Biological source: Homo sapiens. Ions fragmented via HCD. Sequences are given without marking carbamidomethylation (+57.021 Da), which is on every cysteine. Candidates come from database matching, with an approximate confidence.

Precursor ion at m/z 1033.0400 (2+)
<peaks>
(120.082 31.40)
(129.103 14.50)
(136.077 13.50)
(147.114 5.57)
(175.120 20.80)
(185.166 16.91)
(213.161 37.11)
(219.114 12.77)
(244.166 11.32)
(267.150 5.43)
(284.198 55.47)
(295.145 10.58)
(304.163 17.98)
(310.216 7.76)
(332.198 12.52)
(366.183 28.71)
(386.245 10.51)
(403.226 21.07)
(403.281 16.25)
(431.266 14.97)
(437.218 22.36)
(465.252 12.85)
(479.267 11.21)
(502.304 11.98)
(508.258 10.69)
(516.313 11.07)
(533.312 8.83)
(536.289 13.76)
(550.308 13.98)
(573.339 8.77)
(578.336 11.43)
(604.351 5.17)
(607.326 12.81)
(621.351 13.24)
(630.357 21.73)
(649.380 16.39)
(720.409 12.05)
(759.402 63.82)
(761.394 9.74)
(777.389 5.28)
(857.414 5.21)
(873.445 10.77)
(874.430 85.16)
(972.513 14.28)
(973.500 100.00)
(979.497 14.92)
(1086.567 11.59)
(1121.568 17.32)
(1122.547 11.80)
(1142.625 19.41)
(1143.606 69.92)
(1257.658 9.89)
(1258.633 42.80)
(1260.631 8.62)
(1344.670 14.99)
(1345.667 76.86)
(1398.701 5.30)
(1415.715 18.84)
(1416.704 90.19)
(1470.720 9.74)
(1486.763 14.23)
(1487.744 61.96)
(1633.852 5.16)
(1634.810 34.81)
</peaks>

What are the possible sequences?
VLAFFAASDGIVN(+0.98)ENLVER
Estimated probability: 0.99
Not ruled out: none found

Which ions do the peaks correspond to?
120.082 (imm F); 175.120 (y1); 185.166 (a2); 213.161 (b2); 219.114 (internal AF); 267.150 (internal FF-CO); 284.198 (b3); 295.145 (internal FF); 304.163 (y2); 332.198 (internal LAF); 366.183 (internal AFF); 431.266 (b4); 437.218 (internal AFFA); 479.267 (internal LAFF); 516.313 (y4); 578.336 (b5); 630.357 (y5); 649.380 (b6); 720.409 (b7); 759.402 (y6); 874.430 (y7); 973.500 (y8); 979.497 (b10); 1143.606 (y10); 1258.633 (y11); 1345.667 (y12); 1398.701 (y13-H2O); 1416.704 (y13); 1470.720 (y14-NH3); 1487.744 (y14); 1634.810 (y15)